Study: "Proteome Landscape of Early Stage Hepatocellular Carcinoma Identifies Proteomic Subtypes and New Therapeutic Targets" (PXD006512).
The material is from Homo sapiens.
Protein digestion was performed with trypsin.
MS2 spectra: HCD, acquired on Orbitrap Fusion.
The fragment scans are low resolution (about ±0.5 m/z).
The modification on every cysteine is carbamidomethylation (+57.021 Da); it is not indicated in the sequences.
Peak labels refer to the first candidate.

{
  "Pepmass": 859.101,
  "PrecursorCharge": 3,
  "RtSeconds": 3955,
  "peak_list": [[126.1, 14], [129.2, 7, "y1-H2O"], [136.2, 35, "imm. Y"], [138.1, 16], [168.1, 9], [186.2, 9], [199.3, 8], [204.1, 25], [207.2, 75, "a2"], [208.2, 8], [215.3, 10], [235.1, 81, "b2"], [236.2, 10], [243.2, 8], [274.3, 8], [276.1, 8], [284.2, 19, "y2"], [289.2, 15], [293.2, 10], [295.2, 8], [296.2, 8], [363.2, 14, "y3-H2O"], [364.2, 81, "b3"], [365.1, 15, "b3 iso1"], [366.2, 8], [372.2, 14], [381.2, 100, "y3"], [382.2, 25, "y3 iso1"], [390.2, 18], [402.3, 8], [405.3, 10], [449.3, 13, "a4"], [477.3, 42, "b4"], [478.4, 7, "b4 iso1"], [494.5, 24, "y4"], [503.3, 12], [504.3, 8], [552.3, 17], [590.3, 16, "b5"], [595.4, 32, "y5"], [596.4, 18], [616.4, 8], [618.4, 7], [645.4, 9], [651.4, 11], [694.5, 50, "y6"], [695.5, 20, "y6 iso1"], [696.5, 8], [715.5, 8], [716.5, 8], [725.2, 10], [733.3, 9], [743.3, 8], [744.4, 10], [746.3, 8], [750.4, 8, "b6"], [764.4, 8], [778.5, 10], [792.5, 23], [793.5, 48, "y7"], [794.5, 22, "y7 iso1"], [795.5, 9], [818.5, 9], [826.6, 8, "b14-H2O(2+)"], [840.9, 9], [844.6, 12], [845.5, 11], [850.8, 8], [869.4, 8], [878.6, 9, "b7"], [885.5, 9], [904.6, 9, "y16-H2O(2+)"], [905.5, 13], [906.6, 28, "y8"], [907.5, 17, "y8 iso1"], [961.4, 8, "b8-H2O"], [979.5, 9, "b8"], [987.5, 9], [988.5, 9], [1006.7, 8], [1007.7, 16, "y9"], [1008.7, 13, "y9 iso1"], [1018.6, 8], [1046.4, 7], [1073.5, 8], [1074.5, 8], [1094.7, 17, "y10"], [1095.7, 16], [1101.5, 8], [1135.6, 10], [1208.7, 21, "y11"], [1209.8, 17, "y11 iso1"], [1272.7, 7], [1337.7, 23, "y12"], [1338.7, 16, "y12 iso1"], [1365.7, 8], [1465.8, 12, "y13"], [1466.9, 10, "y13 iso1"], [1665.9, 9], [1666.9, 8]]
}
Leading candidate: AYEIICQTMQENSTLVVTLPHK
Match probability: 99%
Other candidates: -
Mods: only the fixed ones
Elemental formula: C112H183N29O36S2
Monoisotopic mass: 2574.2822 Da
Share of listed intensity explained: 60%
Bonds covered: 19 of 21
Protein match: Urocanate hydratase (UROC1, Q96N76)
Protein's organism: Homo sapiens
Measured neutral mass: 2574.281 Da
Order taken from the database: A1-Y2, H21-K22